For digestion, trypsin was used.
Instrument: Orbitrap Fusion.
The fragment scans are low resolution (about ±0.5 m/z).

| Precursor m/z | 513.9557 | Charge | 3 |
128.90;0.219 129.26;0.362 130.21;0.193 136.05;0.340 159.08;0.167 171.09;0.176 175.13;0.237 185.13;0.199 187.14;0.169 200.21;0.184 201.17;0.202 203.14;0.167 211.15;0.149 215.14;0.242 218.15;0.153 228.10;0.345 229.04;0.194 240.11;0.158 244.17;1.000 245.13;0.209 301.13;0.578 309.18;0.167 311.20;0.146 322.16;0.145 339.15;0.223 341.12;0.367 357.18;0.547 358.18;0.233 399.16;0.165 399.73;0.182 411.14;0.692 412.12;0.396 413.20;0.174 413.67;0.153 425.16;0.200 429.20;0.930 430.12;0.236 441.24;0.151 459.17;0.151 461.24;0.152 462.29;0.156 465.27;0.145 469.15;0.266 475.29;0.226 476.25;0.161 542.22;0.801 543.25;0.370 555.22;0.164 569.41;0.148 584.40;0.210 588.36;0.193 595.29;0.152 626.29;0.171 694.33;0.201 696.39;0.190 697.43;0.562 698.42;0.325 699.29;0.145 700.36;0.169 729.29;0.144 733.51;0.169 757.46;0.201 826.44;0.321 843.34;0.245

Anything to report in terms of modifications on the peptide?
No, none to report.

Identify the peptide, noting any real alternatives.
HYQIATELNILPK
Posterior probability: 99%

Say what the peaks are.
y2: 244.17
y3: 357.18
y5: 584.40
y7: 826.44
b2: 301.13
b3: 429.20
b3++: 215.14
b4: 542.22
b7: 843.34
b3-H2O: 411.14
b5-H2O: 595.29
y6 or b12++: 697.43
Y immonium: 136.05
b3 13C: 430.12
b4 13C: 543.25

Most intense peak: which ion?
That's y2 at m/z 244.17, in other words the last 2 residues (PK), charge 1+.

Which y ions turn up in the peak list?
y2, y3, y5 and y7.